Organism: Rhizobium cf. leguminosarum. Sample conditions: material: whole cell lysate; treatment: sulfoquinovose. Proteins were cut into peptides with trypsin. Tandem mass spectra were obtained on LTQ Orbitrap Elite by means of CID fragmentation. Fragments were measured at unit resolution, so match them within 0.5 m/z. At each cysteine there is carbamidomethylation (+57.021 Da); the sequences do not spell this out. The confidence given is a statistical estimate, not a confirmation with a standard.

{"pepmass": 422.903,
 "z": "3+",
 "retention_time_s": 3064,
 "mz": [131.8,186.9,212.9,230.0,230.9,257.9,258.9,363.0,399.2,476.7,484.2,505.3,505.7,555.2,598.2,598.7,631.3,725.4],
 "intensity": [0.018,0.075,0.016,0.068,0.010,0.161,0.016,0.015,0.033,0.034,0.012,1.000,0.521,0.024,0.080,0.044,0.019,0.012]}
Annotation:
555.2 y(5)
725.4 y(7)
476.7 y(10) 2+
505.3 y(11) 2+
598.2 y(12) 2+
399.2 y(12) 3+
257.9 b(2)
230.0 a(2)
Interpretation: AWGGGLGLASHLK (high, 99%)
Modified residues: none; Share of listed intensity explained: 65%; Bond coverage: 5 of 12; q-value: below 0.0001; Observed mass: 1265.687 Da